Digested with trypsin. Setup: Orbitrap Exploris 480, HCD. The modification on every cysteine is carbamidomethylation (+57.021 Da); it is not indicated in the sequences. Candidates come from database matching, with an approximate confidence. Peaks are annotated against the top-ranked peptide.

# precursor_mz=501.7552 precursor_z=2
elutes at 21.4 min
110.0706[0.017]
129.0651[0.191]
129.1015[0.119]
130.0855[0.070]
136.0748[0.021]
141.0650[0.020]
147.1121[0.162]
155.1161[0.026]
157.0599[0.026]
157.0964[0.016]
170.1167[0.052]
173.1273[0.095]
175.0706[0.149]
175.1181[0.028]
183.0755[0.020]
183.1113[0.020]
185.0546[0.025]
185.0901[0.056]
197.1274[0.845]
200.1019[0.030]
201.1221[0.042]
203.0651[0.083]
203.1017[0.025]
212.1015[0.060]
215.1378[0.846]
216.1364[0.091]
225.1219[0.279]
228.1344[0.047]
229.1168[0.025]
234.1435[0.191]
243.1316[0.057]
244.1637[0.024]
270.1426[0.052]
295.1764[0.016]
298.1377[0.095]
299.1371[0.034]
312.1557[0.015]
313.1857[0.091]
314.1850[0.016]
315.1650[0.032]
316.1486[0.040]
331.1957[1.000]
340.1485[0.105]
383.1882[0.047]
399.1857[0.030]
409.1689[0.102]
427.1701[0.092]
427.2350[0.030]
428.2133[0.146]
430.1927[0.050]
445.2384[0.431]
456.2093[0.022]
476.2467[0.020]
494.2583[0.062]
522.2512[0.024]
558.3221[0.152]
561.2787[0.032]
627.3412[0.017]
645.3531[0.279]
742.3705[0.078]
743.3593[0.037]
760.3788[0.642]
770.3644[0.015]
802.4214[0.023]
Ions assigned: y3 = 331.20 | a2 = 215.14 | y7 = 760.38 | y4 = 445.24 | b2-H2O = 225.12 | y6 = 645.35 | y2 = 234.14 | y1 = 147.11 | y5 = 558.32 | int. DS-CO = 175.07 | y4-NH3 = 428.21 | y1-H2O = 129.10 | b3-H2O = 340.15 | int. IDS-H2O = 298.14 | int. SI-CO = 173.13 | y3-H2O = 313.19 | int. DS = 203.07 | y7-H2O = 742.37 | y1-NH3 = 130.09 | int. NP = 212.10 | b2 = 243.13 | int. PS = 185.09 | int. DSIN = 430.19 | int. IN = 228.13 | int. SI = 201.12 | int. IDS = 316.15 | y7-NH3 = 743.36 | int. SIN = 315.17 | int. ID = 229.12 | int. DS-H2O = 185.05 | int. SI-H2O = 183.11 | y6-H2O = 627.34 | int. PS-CO = 157.10
Peptide call: EIDSINPSK [high, 99%]
Calculated monoisotopic mass: 1001.5029 Da
Precursor error: -7.1 ppm
Share of listed intensity explained: 73%
Cleavages seen: 7 of 8
Measured neutral mass: 1001.496 Da
Residues the ladder does not order: E1-I2